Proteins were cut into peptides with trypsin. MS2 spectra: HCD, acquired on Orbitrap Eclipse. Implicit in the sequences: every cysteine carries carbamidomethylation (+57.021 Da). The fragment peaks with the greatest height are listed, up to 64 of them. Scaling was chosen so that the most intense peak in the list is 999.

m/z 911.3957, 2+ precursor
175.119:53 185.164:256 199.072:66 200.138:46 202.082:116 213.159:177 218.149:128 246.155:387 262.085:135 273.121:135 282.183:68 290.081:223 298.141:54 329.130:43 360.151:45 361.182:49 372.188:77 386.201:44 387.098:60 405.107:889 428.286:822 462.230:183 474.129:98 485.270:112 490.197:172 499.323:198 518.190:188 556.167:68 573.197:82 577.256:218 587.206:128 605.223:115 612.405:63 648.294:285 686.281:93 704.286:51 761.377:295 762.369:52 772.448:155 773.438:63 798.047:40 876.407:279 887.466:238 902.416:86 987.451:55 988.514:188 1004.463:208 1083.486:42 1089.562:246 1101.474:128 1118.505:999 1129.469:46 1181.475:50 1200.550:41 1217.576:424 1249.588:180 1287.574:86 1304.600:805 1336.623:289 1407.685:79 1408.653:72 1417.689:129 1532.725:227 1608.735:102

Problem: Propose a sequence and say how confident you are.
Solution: CEDLSVNQDLADTDAR (firm)

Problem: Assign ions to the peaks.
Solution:
mz,ion
175.12,y1+ +R
246.16,y2+ +A
361.18,y3+ +D
462.23,y4+ +T
577.26,y5+ +D
648.29,y6+ +A
761.38,y7+ +L
876.41,y8+ +D
1004.46,y9+ +Q
1118.51,y10+ +N
1217.58,y11+ +V
1304.60,y12+ +S
1417.69,y13+ +L
1532.73,y14+ +D
290.08,b2+ +CE
405.11,b3+ +D
518.19,b4+ +L
605.22,b5+ +S
704.29,b6+ +V
1101.47,y10-NH3+
1200.55,y11-NH3+
1287.57,y12-NH3+
387.10,b3-H2O+
587.21,b5-H2O+
686.28,b6-H2O+
262.09,a2+
490.20,a4+
Probable co-eluting peptide: IVSNASCTTDCLAPLAK/2 at m/z 910.95, with b2+ 213.16, y2+ 218.15, y4+ 428.29, b5+ 485.27, y5+ 499.32, y6+ 612.41, y8+ 887.47, y9+ 988.51, y10+ 1089.56, y11+ 1249.59, y12+ 1336.62, y15+ 1608.74